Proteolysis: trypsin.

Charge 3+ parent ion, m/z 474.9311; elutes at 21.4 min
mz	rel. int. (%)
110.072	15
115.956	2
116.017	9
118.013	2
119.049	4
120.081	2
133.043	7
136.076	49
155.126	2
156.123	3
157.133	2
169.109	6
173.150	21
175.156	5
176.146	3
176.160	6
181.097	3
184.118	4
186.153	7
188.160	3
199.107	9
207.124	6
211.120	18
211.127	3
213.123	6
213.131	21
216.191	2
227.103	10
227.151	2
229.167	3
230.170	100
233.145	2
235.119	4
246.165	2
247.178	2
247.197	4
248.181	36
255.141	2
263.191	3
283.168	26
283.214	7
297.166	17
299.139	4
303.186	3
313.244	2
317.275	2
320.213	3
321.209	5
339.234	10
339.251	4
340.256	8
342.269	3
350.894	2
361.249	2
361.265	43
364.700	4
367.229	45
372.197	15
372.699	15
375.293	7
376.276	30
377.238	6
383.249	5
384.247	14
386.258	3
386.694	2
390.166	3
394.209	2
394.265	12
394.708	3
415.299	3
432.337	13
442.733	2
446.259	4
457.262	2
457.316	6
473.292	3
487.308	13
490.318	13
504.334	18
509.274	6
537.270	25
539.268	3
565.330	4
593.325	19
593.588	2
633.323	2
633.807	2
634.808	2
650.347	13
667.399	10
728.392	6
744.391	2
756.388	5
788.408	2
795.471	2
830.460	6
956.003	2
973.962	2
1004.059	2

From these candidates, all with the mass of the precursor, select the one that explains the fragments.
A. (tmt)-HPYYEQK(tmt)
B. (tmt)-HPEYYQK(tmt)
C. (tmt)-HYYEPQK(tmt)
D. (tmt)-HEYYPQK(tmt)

Answer: B

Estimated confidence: 0.99
Interpreted peaks:
230.170: whole tag
136.076: imm(Y)
367.229: b1
376.276: y1
593.325: b3
504.334: y2
297.166: b3++
110.072: imm(H)
487.308: y2-NH3
667.399: y3
339.234: a1
728.392: a4
830.460: y4
756.388: b4
184.118: b1++
565.330: a3
390.166: internal PEY